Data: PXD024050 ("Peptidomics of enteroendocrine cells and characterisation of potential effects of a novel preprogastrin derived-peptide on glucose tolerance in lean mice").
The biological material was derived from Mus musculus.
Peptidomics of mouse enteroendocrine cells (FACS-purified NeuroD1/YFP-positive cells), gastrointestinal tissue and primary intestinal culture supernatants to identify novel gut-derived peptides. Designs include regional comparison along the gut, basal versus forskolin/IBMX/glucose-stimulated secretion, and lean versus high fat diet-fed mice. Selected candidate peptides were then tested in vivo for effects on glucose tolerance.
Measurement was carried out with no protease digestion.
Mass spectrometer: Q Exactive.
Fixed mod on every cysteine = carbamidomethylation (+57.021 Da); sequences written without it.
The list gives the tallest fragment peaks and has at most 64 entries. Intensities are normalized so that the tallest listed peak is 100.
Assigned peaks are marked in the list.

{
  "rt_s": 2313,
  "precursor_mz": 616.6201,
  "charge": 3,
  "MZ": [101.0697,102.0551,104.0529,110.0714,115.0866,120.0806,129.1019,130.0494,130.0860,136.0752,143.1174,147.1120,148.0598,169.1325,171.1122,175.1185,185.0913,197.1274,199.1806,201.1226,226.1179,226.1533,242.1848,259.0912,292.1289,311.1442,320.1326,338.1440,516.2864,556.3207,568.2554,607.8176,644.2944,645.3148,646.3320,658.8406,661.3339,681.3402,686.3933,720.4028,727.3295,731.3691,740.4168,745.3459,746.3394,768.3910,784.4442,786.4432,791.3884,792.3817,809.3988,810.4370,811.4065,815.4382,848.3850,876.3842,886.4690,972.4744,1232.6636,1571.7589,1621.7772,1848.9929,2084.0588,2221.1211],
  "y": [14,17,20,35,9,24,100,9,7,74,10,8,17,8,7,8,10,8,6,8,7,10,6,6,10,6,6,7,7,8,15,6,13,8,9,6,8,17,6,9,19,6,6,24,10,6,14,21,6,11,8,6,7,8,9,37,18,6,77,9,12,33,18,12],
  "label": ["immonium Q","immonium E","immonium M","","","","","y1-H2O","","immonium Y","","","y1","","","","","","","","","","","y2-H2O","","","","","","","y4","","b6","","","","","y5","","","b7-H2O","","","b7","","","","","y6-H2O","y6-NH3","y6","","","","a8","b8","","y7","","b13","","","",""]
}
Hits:
#1 SRAEAETMYQIKYEE (99%)
Modified residues: none | Calculated monoisotopic mass: 1846.8407 Da | Bonds covered: 8 of 14 | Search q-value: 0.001 | From protein: Keratin, type II cytoskeletal 8 (Krt8, P11679) | Residues: 280-294 | Order not fixed by the main ion series: S1-E6, K12-Y13